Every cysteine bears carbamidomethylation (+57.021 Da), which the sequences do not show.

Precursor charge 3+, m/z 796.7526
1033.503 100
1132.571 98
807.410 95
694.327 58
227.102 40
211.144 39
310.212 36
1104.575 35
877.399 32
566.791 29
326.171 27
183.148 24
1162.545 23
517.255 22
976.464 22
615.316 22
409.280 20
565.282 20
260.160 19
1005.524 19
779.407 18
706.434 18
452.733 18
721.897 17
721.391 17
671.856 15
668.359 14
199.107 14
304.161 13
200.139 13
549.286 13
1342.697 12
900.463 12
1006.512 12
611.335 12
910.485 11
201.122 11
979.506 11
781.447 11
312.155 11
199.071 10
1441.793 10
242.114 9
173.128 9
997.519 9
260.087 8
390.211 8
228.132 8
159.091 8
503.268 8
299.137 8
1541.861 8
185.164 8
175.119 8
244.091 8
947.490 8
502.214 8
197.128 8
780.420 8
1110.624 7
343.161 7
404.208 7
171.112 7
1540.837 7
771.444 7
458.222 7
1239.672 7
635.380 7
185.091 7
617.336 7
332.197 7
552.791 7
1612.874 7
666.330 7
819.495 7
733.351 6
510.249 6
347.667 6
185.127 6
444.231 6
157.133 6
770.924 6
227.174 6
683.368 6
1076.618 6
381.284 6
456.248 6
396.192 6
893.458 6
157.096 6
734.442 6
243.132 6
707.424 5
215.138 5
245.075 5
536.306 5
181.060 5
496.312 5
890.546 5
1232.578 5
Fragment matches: [(260.160, "y2 +LQ"), (565.282, "b5"), (694.327, "b6 +E"), (347.667, "b6++"), (807.410, "b7 +I"), (404.208, "b7++"), (452.733, "b8++ +P"), (1033.503, "b9 +E"), (517.255, "b9++"), (1132.571, "b10 +V"), (566.791, "b10++"), (615.316, "b11++ +P"), (1342.697, "b12 +L"), (671.856, "b12++"), (721.391, "b13++ +V"), (1540.837, "b14 +V"), (770.924, "b14++"), (900.463, "b17++ +SDG"), (243.132, "y2-NH3"), (458.222, "y4-H2O"), (666.330, "a6"), (1104.575, "a10"), (260.087, "int(SDG)"), (310.212, "int(VPL)"), (326.171, "int(PEV)"), (409.280, "int(VPLV)"), (496.312, "int(PLVVS)"), (536.306, "int(PEVPL)"), (611.335, "int(PLVVSD)"), (721.897, "b13++ 13C")]
Proposed peptide: GHRVDEIPEVPLVVSDGIESLQ
Probability correct: 99%
Modified residues: none; Calculated monoisotopic mass: 2387.2333 Da; Precursor mass error: +1.1 ppm; Intensity explained: 51%; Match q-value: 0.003

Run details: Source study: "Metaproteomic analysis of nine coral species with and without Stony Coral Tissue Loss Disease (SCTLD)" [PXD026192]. Sample conditions: organism: Dichocoenia stokesii; material: coral nubbin (tissue with skeleton). Proteolysis: trypsin. The data come from Orbitrap Fusion Lumos.